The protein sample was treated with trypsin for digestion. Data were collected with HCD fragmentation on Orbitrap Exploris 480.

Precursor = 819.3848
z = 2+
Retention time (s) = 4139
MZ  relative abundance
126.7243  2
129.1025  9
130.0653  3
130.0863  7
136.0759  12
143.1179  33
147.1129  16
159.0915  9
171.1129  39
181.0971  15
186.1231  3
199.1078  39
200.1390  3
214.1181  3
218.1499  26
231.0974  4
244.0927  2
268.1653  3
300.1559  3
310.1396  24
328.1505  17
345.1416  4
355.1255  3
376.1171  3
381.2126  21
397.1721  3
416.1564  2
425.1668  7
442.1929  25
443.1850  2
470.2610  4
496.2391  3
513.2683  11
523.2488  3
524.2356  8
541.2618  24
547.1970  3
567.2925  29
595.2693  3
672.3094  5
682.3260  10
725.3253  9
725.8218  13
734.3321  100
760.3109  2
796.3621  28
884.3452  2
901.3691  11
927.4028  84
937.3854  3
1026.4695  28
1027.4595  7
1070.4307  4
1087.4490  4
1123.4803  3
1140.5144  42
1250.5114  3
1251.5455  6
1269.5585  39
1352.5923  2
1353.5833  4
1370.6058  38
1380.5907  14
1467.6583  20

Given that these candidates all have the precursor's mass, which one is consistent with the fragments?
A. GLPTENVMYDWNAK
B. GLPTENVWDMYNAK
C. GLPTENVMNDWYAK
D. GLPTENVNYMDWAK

C fits best. b and y ions with a match: 12 for A, 11 for B, 15 for C and 11 for D.

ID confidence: 0.99
Assignments:
| m/z | ion |
|---|---|
| 129.10 | y1-H2O |
| 130.09 | y1-NH3 |
| 136.08 | imm(Y) |
| 143.12 | a2 |
| 147.11 | y1 |
| 159.09 | imm(W) |
| 171.11 | b2 |
| 181.10 | int. PT-H2O |
| 186.12 | int. NV-CO |
| 199.11 | int. PT |
| 200.14 | y2-H2O |
| 214.12 | int. NV |
| 218.15 | y2 |
| 231.10 | int. TE |
| 244.09 | int. EN |
| 268.17 | b3 |
| 310.14 | int. PTE-H2O |
| 328.15 | int. PTE |
| 345.14 | int. TEN |
| 381.21 | y3 |
| 416.16 | int. NDW |
| 442.19 | int. PTEN |
| 541.26 | int. PTENV |
| 547.20 | int. MNDW |
| 567.29 | y4 |
| 595.27 | b6-NH3 |
| 682.33 | y5 |
| 725.33 | y12-H2O++ |
| 725.82 | y12-NH3++ |
| 734.33 | y12++ |
| 796.36 | y6 |
| 927.40 | y7 |
| 1026.47 | y8 |
| 1123.48 | y9-NH3 |
| 1140.51 | y9 |
| 1251.55 | y10-H2O |
| 1269.56 | y10 |
| 1352.59 | y11-H2O |
| 1353.58 | y11-NH3 |
| 1370.61 | y11 |
| 1467.66 | y12 |